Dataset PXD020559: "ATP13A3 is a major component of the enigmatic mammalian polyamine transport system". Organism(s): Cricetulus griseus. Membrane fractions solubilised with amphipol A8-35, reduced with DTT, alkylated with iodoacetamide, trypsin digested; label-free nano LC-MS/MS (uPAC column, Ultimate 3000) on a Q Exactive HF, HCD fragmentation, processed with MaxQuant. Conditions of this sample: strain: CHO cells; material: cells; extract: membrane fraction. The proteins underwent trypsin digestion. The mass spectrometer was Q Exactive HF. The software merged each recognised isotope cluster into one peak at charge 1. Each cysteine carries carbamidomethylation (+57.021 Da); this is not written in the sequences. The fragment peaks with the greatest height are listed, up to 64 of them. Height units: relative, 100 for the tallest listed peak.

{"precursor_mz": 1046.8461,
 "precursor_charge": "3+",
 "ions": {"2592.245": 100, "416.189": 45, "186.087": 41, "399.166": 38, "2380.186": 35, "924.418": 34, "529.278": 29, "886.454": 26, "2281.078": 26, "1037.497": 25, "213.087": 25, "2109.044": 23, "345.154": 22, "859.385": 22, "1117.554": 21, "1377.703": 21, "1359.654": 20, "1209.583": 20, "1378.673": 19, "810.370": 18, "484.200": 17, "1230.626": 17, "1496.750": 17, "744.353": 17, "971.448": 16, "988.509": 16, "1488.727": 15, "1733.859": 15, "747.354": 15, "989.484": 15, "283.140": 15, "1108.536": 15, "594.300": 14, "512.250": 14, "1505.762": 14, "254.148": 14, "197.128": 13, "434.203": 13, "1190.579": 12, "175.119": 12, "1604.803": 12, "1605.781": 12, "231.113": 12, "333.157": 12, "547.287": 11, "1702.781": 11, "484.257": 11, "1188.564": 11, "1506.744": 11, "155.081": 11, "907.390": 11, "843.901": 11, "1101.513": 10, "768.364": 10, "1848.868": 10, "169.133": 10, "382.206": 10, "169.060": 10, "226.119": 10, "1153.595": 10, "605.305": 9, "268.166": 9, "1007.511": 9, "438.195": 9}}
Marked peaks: y6+ (747.35) | y8+ (988.51) | y9+ (1117.55) | y10+ (1230.63) | y11+ (1377.70) | y12+ (1505.76) | y13+ (1604.80) | y14+ (1733.86) | y15+ (1848.87) | y17+ (2109.04) | y19+ (2281.08) | y20+ (2380.19) | y20++ (1190.58) | y22+ (2592.25) | b2+ (186.09) | b3+ (333.16) | b4+ (434.20) | b5+ (547.29) | y12-NH3+ (1488.73) | b2-NH3+ (169.06) | b4-H2O+ (416.19) | b5-H2O+ (529.28) | PD internal (213.09) | PDVGD internal (484.20)
Peptide call: ANFTLPDVGDFLDEVQFIELQREEADK
Probability correct: 99%
Modifications: none | Elemental formula: C140H212N34O48 | Calculated monoisotopic mass: 3137.5193 Da | Precursor error: -0.9 ppm | Intensity explained: 48% | Observed mass: 3137.516 Da